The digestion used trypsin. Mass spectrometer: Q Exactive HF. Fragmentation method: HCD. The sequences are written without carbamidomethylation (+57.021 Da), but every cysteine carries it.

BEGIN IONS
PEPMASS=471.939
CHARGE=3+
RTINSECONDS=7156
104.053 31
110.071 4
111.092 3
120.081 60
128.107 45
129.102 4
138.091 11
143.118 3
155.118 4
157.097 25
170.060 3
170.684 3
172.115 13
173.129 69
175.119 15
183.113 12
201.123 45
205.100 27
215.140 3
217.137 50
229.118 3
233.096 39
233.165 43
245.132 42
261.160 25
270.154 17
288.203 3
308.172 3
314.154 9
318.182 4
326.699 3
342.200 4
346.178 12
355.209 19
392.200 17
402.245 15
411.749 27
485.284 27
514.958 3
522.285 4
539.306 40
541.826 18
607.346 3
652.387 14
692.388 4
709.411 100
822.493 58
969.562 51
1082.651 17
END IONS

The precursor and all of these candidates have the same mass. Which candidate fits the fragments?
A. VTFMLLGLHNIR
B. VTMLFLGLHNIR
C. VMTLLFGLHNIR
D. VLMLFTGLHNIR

B, that is, VTMLFLGLHNIR. Series b and y, matched ions: 13 for A, 17 for B, 13 for C and 9 for D.

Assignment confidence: 99%
Fragment matches:
709.411	y6
173.129	a2
120.081	immonium F
822.493	y7
969.562	y8
217.137	int ML-CO
201.123	b2
233.165	int LF-CO
245.132	int ML
539.306	y4
233.096	int TM
104.053	immonium M
205.100	int TM-CO
411.749	y7²⁺
485.284	y8²⁺
261.160	int LF
355.209	y6²⁺
541.826	y9²⁺
392.200	int MLF
270.154	y4²⁺
1082.651	y9
402.245	y3
175.119	y1
652.387	y5
183.113	b2-H2O
346.178	int TML
314.154	b3-H2O
110.071	immonium H
318.182	y5-NH3²⁺
692.388	y6-NH3
288.203	y2
607.346	y10²⁺
326.699	y5²⁺
308.172	int GLH